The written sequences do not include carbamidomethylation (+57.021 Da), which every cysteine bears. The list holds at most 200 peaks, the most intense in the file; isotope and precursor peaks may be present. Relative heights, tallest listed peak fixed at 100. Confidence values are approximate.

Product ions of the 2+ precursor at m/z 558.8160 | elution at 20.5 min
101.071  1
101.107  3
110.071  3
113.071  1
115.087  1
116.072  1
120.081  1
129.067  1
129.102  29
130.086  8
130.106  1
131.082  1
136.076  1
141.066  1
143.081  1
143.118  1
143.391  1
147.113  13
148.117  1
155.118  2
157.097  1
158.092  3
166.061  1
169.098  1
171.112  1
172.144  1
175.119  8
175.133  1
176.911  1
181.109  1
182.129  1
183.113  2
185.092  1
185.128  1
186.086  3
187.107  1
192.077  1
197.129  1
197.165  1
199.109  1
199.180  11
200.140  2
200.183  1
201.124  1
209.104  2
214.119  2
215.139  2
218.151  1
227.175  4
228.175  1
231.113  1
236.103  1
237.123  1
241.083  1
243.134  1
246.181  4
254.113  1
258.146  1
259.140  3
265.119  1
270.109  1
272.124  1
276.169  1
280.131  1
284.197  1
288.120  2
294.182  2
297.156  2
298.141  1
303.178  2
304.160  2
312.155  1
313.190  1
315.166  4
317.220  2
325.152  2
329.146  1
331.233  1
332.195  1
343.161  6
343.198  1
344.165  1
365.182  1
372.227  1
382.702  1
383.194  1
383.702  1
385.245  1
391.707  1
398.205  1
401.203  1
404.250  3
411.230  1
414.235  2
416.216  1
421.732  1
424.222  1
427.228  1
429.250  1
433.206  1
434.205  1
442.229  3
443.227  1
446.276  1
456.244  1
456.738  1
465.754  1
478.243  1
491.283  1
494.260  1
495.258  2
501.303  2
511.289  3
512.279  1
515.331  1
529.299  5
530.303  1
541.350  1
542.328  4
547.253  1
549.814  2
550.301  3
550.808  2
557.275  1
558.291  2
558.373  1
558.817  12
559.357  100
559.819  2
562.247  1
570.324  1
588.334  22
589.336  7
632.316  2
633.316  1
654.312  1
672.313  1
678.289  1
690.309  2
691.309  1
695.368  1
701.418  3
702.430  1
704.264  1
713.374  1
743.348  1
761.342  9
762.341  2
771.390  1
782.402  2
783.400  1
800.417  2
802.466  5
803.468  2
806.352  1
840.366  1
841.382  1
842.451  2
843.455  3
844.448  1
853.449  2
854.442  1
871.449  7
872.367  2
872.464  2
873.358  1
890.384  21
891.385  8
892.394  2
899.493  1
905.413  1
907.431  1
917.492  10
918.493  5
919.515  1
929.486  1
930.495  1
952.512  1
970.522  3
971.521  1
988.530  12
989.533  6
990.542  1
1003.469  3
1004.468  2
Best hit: KADTLPSSAVK [almost certain]
Chemical formula: C48H85N13O17; Calculated mass: 1115.6186 Da; Bonds covered: 10 of 10; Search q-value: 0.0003; Measured neutral mass: 1115.617 Da
Ion assignments: 101.107 a1+, 129.102 y1-H2O+, 130.086 y1-NH3+, 130.106 y1-H2O+ isotope, 143.118 int AV-CO, 147.113 y1+, 148.117 y1+ isotope, 157.097 int PS-CO, 171.112 int AV, 172.144 a2+, 182.129 b2-H2O+, 183.113 b2-NH3+, 185.092 int PS, 197.129 int TL-H2O, 200.140 b2+, 215.139 int TL, 246.181 y2+, 254.113 int PSS-H2O, 258.146 int SAV, 270.109 int ADT-H2O, 272.124 int PSS, 288.120 int ADT, 297.156 b3-H2O+, 298.141 b3-NH3+, 315.166 b3+, 317.220 y3+, 343.161 int PSSA, 344.165 int PSSA isotope, 391.707 b8-H2O++, 398.205 b4-H2O+, 401.203 int ADTL, 404.250 y4+, 416.216 b4+, 427.228 b9-H2O++, 442.229 int PSSAV, 491.283 y5+, 501.303 a5+, 511.289 b5-H2O+, 529.299 b5+, 530.303 b5+ isotope, 549.814 parent-H2O++, 550.301 parent-NH3++, 550.808 parent-NH3++ isotope, 558.817 parent++, 570.324 y6-H2O+, 588.334 y6+, 589.336 y6+ isotope, 695.368 b7-H2O+, 701.418 y7+, 782.402 b8-H2O+, 783.400 b8-H2O+ isotope, 800.417 b8+, 802.466 y8+, 803.468 y8+ isotope, 843.455 a9+, 871.449 b9+, 917.492 y9+, 918.493 y9+ isotope, 952.512 b10-H2O+, 970.522 b10+, 971.521 b10+ isotope, 988.530 y10+, 989.533 y10+ isotope, 990.542 y10+ 2nd isotope

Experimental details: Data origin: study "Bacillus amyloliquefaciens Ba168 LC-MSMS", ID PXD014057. Source organism: Bacillus amyloliquefaciens. Sample details: strain: Ba168 (CGMCC 6462); material: culture supernatant proteins; medium: inorganic nitrogen medium (glucose, ammonium sulfate); time: 72 h; extract: ammonium sulfate precipitate, tryptic digest. The protease here was trypsin. Which instrument? Q Exactive.